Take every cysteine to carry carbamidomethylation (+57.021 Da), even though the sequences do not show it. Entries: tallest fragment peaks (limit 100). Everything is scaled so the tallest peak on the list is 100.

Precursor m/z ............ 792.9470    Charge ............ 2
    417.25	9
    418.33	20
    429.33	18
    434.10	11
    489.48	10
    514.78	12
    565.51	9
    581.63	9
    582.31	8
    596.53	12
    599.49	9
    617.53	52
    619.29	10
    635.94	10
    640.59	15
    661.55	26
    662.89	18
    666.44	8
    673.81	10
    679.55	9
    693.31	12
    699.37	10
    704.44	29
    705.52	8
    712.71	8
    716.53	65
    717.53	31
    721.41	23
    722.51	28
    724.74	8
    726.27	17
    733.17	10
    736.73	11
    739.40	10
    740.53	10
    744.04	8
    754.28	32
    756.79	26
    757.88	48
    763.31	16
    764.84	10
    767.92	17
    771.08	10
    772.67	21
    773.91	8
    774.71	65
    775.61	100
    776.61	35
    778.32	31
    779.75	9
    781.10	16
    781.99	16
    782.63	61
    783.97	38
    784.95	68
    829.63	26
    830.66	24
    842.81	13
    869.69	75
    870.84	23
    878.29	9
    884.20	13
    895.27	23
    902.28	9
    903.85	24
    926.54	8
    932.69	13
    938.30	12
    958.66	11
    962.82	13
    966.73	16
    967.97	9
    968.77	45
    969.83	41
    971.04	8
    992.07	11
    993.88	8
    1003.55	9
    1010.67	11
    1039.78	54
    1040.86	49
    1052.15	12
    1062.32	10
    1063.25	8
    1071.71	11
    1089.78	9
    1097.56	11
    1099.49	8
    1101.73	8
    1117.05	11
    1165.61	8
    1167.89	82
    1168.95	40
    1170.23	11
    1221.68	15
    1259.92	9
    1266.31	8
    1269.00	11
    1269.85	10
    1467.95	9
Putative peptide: ITGEILEIVAGATAQV 99%
Calculated monoisotopic mass: 1583.8770 Da; Precursor mass error: +1.5 ppm; Share of listed intensity explained: 29%; Bond coverage: 9 of 15; From protein: F-ATPase gamma subunit (SELMODRAFT_73428, D8QQG6); Species: Selaginella moellendorffii
Fragment assignments: 418.33 (y(4)) | 489.48 (y(5)) | 617.53 (y(7)) | 716.53 (y(8)) | 829.63 (y(9)) | 958.66 (y(10)) | 1071.71 (y(11)) | 869.69 (b(8)) | 968.77 (b(9)) | 1039.78 (b(10)) | 1167.89 (b(12)) | 1467.95 (b(15)) | 599.49 (y(7)-H2O or a(6)) | 783.97 (prec-H2O++) | 717.53 (y(8) 13C) | 870.84 (b(8) 13C) | 1168.95 (b(12) 13C)

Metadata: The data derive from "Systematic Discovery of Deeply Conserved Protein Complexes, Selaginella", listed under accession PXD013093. Species sampled: Selaginella moellendorffii. Sample conditions: run type: fraction series; material: green tissue; extract: native protein extract, size exclusion chromatography; fraction: SEC fraction 33. enzyme=trypsin. Instrument: Orbitrap Fusion Lumos. Low-resolution MS/MS; allow 0.5 m/z on fragment masses.